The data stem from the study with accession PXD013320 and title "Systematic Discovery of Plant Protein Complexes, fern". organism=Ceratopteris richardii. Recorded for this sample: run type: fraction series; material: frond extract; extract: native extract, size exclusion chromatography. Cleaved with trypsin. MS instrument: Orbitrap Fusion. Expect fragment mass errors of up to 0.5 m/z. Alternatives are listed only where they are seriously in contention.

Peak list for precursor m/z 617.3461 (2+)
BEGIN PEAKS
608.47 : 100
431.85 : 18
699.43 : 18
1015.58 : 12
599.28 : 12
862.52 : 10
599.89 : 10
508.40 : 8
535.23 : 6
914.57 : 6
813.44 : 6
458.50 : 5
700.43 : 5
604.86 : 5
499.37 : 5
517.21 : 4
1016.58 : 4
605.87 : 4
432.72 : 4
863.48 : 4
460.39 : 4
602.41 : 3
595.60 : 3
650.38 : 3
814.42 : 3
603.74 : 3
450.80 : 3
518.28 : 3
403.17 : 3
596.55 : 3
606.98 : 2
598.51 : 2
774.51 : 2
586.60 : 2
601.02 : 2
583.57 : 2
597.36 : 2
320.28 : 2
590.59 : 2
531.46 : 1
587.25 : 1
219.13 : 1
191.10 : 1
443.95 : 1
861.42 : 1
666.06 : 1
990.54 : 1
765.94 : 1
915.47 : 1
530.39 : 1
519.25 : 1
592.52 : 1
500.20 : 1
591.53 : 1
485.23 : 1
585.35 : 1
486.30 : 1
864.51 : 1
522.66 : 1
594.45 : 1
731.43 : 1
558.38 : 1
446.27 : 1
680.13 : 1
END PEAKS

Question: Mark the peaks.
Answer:
460.39 → y4
602.41 → y6 +AA
699.43 → y7 +P
813.44 → y8 +N
914.57 → y9 +T
1015.58 → y10 +T
508.40 → y10++
535.23 → b5
774.51 → b8 +PAA
403.17 → b4-H2O
517.21 → b5-H2O
608.47 → prec-H2O++
700.43 → y7 isotope
814.42 → y8 isotope
915.47 → y9 isotope
1016.58 → y10 isotope

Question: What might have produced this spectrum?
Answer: AFTTNPAASLLK (0.99)